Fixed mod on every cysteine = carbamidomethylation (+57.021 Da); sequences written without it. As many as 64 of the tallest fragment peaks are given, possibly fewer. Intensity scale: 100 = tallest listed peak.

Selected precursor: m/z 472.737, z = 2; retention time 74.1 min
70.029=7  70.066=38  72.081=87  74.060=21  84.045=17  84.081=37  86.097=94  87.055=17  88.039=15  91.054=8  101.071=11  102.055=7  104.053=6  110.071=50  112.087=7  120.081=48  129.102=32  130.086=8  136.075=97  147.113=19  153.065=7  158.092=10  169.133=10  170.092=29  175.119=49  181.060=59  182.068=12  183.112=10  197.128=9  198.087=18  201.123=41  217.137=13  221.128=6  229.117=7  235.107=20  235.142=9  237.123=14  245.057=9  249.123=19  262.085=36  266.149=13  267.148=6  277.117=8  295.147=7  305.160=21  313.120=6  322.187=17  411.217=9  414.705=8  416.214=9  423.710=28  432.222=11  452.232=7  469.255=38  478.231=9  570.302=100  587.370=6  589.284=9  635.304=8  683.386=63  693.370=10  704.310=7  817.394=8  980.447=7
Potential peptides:
* NM[+15.9949]ITFFR (0.99)
PTMs: oxidation on M2
Calculated monoisotopic mass: 943.4586 Da
Matched intensity: 39%
Cleavages seen: 5 of 6
Protein's organism: Mytilus edulis
Fragment assignments:
570.302,y(4)
86.097,imm(L/I)
683.386,y(5)
175.119,y(1)
120.081,imm(F)
469.255,y(3)
262.085,b(2)
305.160,y(2)-17
74.060,imm(T)
198.087,b(2)-64
87.055,a(1)
322.187,y(2)
158.092,y(1)-17
245.057,b(2)-17
112.087,imm(R-17)
452.232,y(3)-17
104.053,imm(M)

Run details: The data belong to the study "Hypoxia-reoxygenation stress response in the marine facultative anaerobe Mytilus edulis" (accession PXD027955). Sample from Mytilus edulis. Experimental condition: material: digestive gland mitochondria; extract: phosphoprotein enrichment; treatment: hypoxia-reoxygenation (10 min anoxia, 15 min reoxygenation). Enzymatic digestion was performed using trypsin. Mass spectrometer used: Q Exactive.